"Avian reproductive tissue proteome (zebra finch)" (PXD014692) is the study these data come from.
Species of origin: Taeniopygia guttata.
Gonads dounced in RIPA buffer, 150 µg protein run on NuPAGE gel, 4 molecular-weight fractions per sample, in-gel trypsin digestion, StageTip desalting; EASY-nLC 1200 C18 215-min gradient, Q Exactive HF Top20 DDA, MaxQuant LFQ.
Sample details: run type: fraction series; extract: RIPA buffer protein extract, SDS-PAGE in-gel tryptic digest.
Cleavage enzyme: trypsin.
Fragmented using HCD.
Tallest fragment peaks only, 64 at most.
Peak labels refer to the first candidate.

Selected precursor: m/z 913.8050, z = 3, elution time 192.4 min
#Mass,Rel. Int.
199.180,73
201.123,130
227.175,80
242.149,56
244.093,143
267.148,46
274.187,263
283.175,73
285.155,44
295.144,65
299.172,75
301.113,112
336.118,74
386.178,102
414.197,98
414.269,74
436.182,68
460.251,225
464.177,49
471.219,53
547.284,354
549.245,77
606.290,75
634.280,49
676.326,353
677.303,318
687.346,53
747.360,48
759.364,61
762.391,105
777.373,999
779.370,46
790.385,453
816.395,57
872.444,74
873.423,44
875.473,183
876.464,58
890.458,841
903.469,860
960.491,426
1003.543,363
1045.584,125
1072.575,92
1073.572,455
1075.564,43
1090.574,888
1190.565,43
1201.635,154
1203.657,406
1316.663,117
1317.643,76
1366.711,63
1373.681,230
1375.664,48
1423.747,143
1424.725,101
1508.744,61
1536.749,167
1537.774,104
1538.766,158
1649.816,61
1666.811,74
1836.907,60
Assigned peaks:
199.180,internal LI-CO
201.123,internal LS
227.175,internal LI
242.149,internal QL
244.093,internal QD
274.187,y(2)
299.172,internal GIQ
301.113,internal QDG
336.118,internal DGY
386.178,b(3)
414.197,internal GIQD
460.251,y(4)
464.177,internal QDGY
547.284,y(5)
549.245,b(4)
676.326,y(6)
677.303,b(5)
687.346,b(12)++
759.364,y(7)-H2O
762.391,a(6)
777.373,y(7)
790.385,b(6)
872.444,y(8)-H2O
873.423,y(8)-NH3
875.473,a(7)
890.458,y(8)
903.469,b(7)
960.491,b(8)
1003.543,y(9)
1045.584,a(9)
1072.575,y(10)-H2O
1073.572,b(9)
1090.574,y(10)
1201.635,b(10)
1203.657,y(11)
1316.663,b(11)
1366.711,y(12)
1373.681,b(12)
1423.747,y(13)
1508.744,a(13)
1536.749,b(13)
1538.766,y(14)
1649.816,b(14)
1666.811,y(15)
Ranking:
* RNDYQLIGIQDGYLSLLTESGEVR (99%)
Chemical formula: C119H191N33O41 | Calculated mass: 2738.3875 Da | Precursor error: +2.1 ppm | Share of listed intensity explained: 89% | Bond coverage: 19 of 23 | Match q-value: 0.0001 | Source protein: Eukaryotic translation initiation factor 5A (EIF5A2, A0A674GCF2) | Residues: 86-109 | Species: Taeniopygia guttata | Precursor neutral mass: 2738.393 Da | Order not fixed by the main ion series: R1-D3, G21-E22, V23-R24